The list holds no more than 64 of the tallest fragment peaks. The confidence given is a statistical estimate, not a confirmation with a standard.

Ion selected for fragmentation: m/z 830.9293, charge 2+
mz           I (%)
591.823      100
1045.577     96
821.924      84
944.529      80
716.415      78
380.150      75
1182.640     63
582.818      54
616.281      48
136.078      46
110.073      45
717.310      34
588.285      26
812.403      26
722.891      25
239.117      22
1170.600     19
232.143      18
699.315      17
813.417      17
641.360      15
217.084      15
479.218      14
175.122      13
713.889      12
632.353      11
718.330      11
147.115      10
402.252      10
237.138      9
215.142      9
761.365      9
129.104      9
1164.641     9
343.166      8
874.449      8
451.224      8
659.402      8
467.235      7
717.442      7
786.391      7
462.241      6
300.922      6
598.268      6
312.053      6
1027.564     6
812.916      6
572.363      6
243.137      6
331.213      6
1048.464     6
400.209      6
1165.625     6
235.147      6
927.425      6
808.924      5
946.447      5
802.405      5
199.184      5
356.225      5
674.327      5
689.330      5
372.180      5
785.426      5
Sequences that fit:
- TDYVHTLN[Deamidated]GSGLAVGR (99%)
Modifications: deamidation on N8
Formula: C71H113N21O25
Precursor error: +13.5 ppm
Backbone bonds with an ion: 11 of 15
From protein: Serine--tRNA ligase (serS, A0AAW8RA39)
Residues: 375-390
Species: Carnobacterium divergens
Peak identities:
m/z 110.073: imm. H
m/z 136.078: imm. Y
m/z 175.122: y(1)
m/z 215.142: int. TL
m/z 217.084: b(2)
m/z 232.143: y(2)
m/z 237.138: int. VH
m/z 239.117: int. HT
m/z 331.213: y(3)
m/z 380.150: b(3)
m/z 402.252: y(4)
m/z 451.224: a(4)
m/z 467.235: int. HTLN[Deamidated]
m/z 479.218: b(4)
m/z 572.363: y(6)
m/z 582.818: y(12)-H2O²⁺
m/z 588.285: a(5)
m/z 591.823: y(12)²⁺
m/z 598.268: b(5)-H2O
m/z 616.281: b(5)
m/z 632.353: y(13)-H2O²⁺
m/z 641.360: y(13)²⁺
m/z 699.315: b(6)-H2O
m/z 713.889: y(14)-H2O²⁺
m/z 716.415: y(8)
m/z 722.891: y(14)²⁺
m/z 812.403: b(7)-H2O
m/z 821.924: parent-H2O²⁺
m/z 927.425: b(8)-H2O
m/z 944.529: y(10)
m/z 1027.564: y(11)-H2O
m/z 1045.577: y(11)
m/z 1182.640: y(12)

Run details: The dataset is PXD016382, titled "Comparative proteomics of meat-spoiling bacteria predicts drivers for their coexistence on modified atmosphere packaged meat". Conditions of this sample: material: bacterial cells; medium: meat simulation medium; time: exponential growth phase. Cleavage enzyme: trypsin. Acquisition: HCD on Q Exactive HF-X.